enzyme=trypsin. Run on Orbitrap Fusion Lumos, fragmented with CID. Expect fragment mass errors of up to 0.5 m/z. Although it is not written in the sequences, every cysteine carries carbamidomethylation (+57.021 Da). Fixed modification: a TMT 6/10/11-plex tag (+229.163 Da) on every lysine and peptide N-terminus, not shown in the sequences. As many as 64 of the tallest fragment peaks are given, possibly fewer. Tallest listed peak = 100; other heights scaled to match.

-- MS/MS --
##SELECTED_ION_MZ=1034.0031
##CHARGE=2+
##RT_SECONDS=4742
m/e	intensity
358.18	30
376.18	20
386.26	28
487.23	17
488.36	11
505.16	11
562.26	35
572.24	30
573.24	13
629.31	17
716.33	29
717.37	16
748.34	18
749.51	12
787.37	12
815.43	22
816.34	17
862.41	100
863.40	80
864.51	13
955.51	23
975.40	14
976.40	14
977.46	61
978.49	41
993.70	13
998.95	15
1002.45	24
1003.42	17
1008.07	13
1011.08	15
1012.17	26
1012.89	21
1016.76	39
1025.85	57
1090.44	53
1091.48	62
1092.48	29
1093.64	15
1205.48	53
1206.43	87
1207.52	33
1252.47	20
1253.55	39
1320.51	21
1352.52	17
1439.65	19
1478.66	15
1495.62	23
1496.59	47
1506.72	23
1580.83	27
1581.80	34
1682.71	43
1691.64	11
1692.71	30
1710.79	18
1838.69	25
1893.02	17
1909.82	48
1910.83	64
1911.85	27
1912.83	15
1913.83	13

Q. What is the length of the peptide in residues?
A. It contains 14 residues.

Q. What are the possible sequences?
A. GVWGSVCDDNWGEK (secure)

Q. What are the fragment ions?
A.
- y5, 862.41
- y6, 977.46
- precursor-NH3^2+, 1025.85
- b9, 1205.48
- b8, 1090.44
- y6 iso1, 978.49
- y3, 562.26
- a2, 358.18
- b3, 572.24
- b5, 716.33
- y7, 1092.48
- b2, 386.26
- y11, 1495.62
- b6, 815.43
- y8, 1252.47
- y1, 376.18
- y4, 748.34
- b4, 629.31
- y2-H2O, 487.23
- b5 iso1, 717.37
- y7 iso1, 1093.64
- y11-NH3, 1478.66
- b7, 975.40
- b3 iso1, 573.24
- a6, 787.37
- b13, 1691.64
- y2, 505.16

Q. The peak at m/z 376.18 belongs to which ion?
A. Assignment for m/z 376.18: y1, i.e. the last residue (K), charge 1+.